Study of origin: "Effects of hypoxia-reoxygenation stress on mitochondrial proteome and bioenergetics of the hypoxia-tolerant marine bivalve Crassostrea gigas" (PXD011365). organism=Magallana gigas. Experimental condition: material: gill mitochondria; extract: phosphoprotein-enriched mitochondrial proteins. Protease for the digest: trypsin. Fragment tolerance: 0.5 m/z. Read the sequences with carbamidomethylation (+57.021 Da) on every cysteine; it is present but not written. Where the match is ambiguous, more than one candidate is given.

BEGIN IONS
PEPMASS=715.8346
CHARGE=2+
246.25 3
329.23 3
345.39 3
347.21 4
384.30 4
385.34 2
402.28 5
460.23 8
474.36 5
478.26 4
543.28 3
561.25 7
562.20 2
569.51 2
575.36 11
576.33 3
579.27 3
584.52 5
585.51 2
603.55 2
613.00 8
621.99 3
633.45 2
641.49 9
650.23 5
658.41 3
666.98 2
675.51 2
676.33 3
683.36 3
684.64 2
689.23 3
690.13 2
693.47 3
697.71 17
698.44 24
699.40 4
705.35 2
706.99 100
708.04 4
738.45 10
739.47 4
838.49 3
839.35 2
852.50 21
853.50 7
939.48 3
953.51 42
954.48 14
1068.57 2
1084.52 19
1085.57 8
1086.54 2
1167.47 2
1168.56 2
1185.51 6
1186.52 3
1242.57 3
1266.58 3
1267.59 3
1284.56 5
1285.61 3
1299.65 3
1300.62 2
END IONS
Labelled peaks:
246.25 y2
329.23 b4-H2O
345.39 y3
347.21 b4
460.23 b5-H2O
474.36 y4
478.26 b5
561.25 b6-H2O
562.20 b6-H2O isotope
575.36 y5
576.33 y5 isotope
579.27 b6
613.00 y11-H2O++
621.99 y11++
641.49 y12-H2O++
676.33 b7-NH3
706.99 prec-H2O++
738.45 y6
739.47 y6 isotope
852.50 y7
853.50 y7 isotope
939.48 b9-H2O
953.51 y8
954.48 y8 isotope
1068.57 b10-H2O
1084.52 y9
1085.57 y9 isotope
1167.47 b11-H2O
1242.57 y11
1266.58 b12-H2O
1267.59 b12-NH3
1284.56 b12
1285.61 b12 isotope
1299.65 y12
1300.62 y12 isotope
Potential peptides:
1. MGGTMTNYTEVVK (high, 99%)
Mods: none; Chemical formula: C60H99N15O21S2; Error: -2.4 ppm; Explained intensity: 73%; Cleavages seen: 11 of 12; Measured neutral mass: 1429.655 Da; Residues the ladder does not order: G3-T4